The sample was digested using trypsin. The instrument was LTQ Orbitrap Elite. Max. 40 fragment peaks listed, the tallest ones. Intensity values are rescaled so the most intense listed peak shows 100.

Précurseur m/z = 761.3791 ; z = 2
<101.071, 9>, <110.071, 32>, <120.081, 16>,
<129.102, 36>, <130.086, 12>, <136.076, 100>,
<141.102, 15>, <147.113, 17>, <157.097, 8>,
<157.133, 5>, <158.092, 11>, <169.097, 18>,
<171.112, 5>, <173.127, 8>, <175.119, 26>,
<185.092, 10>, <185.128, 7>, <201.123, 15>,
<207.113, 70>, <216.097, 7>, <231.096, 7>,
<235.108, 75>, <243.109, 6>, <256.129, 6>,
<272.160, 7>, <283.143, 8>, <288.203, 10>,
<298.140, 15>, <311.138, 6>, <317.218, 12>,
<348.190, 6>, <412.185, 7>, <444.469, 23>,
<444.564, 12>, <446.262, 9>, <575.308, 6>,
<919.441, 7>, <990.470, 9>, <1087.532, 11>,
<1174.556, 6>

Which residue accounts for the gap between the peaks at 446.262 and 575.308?
For a gap of 129.046, the match is glutamate (E), with residue mass 129.043.

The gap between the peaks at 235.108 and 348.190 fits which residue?
The observed gap, 113.082, agrees with the residue mass of leucine or isoleucine (L/I), 113.084.

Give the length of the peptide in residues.
14 amino acid residues.

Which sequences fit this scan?
YALSPAENTEEGLK
Certainty: very strong
Lower-ranked matches: n/a

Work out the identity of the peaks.
129.102 [y1-H2O] | 130.086 [y1-NH3] | 136.076 [imm Y] | 141.102 [int PA-CO] | 147.113 [y1] | 157.097 [int SP-CO] | 157.133 [int AL-CO] | 169.097 [int PA] | 171.112 [int GL] | 173.127 [int LS-CO] | 185.092 [int SP] | 185.128 [int AL] | 201.123 [int LS] | 207.113 [a2] | 216.097 [int NT] | 231.096 [int TE] | 235.108 [b2] | 256.129 [int SPA] | 272.160 [int ALS] | 298.140 [int PAE] | 317.218 [y3] | 348.190 [b3] | 412.185 [int PAEN] | 446.262 [y4] | 575.308 [y5] | 919.441 [y8] | 990.470 [y9] | 1087.532 [y10] | 1174.556 [y11]

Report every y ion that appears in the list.
y1, y3, y4, y5, y8, y9, y10 and y11.

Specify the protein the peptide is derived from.
Deltamethrin resistance protein prag01 domain-containing protein (CSKR_201396, A0A8T1MQ74, Clonorchis sinensis), residues 88 to 101.

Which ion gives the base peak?
m/z 136.076 is due to imm Y, that is, the immonium ion of tyrosine.